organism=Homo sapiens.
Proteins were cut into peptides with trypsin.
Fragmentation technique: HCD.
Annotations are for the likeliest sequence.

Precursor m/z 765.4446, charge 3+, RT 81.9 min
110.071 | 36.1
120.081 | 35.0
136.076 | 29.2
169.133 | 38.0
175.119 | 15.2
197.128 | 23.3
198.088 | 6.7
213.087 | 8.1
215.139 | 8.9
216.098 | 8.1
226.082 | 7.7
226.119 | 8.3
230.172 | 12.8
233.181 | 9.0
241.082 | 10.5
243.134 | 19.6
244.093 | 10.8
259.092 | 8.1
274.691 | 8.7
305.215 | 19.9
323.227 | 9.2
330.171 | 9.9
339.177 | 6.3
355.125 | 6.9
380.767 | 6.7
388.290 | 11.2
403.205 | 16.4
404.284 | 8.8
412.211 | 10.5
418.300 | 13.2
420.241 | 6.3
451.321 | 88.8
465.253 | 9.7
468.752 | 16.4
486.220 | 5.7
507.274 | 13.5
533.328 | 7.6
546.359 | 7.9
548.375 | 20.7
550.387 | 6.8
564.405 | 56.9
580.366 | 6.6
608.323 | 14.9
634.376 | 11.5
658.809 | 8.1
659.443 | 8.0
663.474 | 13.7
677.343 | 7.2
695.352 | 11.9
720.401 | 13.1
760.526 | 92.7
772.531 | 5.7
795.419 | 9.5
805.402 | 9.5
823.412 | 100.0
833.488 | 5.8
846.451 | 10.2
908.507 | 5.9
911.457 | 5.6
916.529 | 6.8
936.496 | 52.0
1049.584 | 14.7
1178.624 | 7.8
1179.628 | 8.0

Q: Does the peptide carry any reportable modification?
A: Yes. On the peptide: a TMTpro tag on the N-terminus and a TMTpro tag on K15.

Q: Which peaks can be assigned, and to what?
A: y1 = 451.321; y2 = 564.405; y3 = 663.474; y4 = 760.526; y4(2+) = 380.767; b2 = 507.274; b3 = 608.323; b4 = 695.352; b5 = 823.412; b6 = 936.496; b7 = 1049.584; b8 = 1178.624; b4-H2O = 677.343; b5-H2O = 805.402; a5 = 795.419; a6 = 908.507; int. PV-CO = 169.133; int. PV = 197.128; int. SQ-H2O = 198.088; int. LE-CO = 215.139; int. SQ = 216.098; int. EN-H2O = 226.082; int. EE-H2O = 241.082; int. LE = 243.134; int. EN = 244.093; int. EE = 259.092; int. LEEN = 486.220; tag ion = 305.215; b8 isotope = 1179.628

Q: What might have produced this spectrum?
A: [TMTpro]-SDTSQILEENIPVLK[TMTpro]
Match confidence: very strong, 99%

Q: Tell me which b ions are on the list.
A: b2, b3, b4, b5, b6, b7 and b8.

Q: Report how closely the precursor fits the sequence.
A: Calculation gives m/z 765.4415, hence an error of +4.1 ppm.

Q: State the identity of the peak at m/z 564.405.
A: Ion: y2. m/z: 564.405. Corresponds to the last 2 residues (LK), charge 1+.

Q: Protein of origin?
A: Breast carcinoma-amplified sequence 4 (BCAS4, Q8TDM0), residues 87 to 101.